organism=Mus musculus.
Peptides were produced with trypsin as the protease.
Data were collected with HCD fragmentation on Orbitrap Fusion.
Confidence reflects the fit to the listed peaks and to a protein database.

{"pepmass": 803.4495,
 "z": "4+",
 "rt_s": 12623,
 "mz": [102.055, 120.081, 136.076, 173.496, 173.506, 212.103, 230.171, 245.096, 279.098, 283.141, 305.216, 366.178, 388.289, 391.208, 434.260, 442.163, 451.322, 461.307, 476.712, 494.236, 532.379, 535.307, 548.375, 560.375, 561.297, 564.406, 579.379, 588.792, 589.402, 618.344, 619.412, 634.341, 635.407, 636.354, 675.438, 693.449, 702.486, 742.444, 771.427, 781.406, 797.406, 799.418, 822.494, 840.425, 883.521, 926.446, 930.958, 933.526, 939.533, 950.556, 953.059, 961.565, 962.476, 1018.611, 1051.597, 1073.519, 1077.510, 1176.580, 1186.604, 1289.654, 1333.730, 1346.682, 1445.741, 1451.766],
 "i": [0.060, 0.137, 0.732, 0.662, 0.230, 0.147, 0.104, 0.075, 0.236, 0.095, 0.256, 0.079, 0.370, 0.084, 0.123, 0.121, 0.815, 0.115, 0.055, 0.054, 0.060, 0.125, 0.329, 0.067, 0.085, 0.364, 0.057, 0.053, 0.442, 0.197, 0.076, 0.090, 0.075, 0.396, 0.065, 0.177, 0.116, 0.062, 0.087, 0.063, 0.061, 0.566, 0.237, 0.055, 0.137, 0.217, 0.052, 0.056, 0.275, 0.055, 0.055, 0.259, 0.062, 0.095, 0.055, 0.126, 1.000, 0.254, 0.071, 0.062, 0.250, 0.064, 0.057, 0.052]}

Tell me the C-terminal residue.
Residue: lysine (K).

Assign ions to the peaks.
[(451.322, "y1"), (564.406, "y2"), (693.449, "y3"), (822.494, "y4"), (950.556, "y5"), (1051.597, "y6"), (1333.730, "y9"), (883.521, "y10 2+"), (961.565, "y12 2+"), (434.260, "b1"), (535.307, "b2"), (636.354, "b3"), (799.418, "b4"), (962.476, "b5"), (1077.510, "b6"), (1176.580, "b7"), (1289.654, "b8"), (1346.682, "b9"), (1445.741, "b10"), (939.533, "b11 2+"), (675.438, "y3-H2O"), (933.526, "y5-NH3"), (953.059, "y12-NH3 2+"), (618.344, "b3-H2O"), (781.406, "b4-H2O"), (771.427, "a4"), (212.103, "int. PN"), (279.098, "int. YD"), (283.141, "int. PNA"), (442.163, "int. YYD"), (532.379, "int. VK[+304.2071]"), (589.402, "int. GVK[+304.2071]"), (702.486, "int. LGVK[+304.2071]"), (102.055, "Imm-E"), (136.076, "Imm-Y"), (305.216, "cleaved tag")]

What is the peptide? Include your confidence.
[+304.2071]-ETTYYDVLGVK[+304.2071]PNATQEELK[+304.2071]
Estimated probability: 99%

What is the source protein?
DnaJ homolog subfamily A member 1 (Dnaja1, P63037), residues 4 to 23.

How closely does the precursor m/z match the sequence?
Theoretical m/z 803.4483; mass error +1.5 ppm.

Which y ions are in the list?
y1, y2, y3, y4, y5, y6, y9, y10 and y12.

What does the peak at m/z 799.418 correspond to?
Ion b4 is the peak at m/z 799.418: the first 4 residues (ETTY), charge 1+.